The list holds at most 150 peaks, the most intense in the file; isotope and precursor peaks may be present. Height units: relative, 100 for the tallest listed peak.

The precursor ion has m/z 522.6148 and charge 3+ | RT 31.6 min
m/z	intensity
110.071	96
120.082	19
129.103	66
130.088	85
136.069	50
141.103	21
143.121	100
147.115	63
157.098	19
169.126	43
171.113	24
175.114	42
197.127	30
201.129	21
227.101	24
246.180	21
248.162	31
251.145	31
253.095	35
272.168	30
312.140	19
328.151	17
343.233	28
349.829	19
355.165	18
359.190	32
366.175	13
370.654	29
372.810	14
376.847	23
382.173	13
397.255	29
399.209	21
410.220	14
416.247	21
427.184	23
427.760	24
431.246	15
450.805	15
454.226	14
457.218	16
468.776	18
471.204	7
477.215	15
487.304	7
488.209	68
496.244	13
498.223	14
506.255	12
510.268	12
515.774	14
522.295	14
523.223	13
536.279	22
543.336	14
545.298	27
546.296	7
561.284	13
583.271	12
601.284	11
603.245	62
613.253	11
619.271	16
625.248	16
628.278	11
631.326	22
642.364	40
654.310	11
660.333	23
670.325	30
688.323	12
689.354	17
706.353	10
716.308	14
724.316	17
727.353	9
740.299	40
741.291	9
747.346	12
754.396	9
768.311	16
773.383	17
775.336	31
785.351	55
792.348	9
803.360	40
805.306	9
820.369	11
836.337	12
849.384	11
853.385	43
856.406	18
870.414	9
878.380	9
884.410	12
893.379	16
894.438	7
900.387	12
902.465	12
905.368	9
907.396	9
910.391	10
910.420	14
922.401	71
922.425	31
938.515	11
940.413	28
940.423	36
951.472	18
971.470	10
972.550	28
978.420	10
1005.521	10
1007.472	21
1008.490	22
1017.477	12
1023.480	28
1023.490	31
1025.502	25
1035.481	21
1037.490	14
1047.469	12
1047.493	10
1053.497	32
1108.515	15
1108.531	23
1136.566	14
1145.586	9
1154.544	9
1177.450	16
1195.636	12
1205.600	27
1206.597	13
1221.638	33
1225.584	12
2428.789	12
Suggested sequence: GIIHDSREDLSPVK
Estimated probability: 0.99
Modifications: none; Formula: C67H112N20O23; Theoretical neutral mass: 1564.8209 Da; Matched intensity: 23%; Protein: Malic enzyme (Cgl3007, Q8NLD5); Taxon: Corynebacterium glutamicum; Observed mass: 1564.823 Da
Interpreted peaks:
143.121	a2
110.071	imm H
130.088	y1-17
488.209	DSRE internal
129.103	y1-18
147.115	y1
1023.490	b9
343.233	y3
1205.600	b11-18
171.113	b2
536.279	b5
246.180	y2
689.354	y12-18^2
515.774	y9^2
1136.566	b10
366.175	IHD internal
1206.597	b11-18 isotope
1145.586	y10

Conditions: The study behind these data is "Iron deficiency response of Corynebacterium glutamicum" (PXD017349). Sample source (organism): Corynebacterium glutamicum ATCC 13032. Recorded for this sample: strain: ATCC 13032; genotype: wild type; material: cells; medium: glucose minimal medium; time: late exponential phase; treatment: regular iron; dose: 36 µM iron. For digestion, trypsin was used. The peptides were measured on TripleTOF 6600.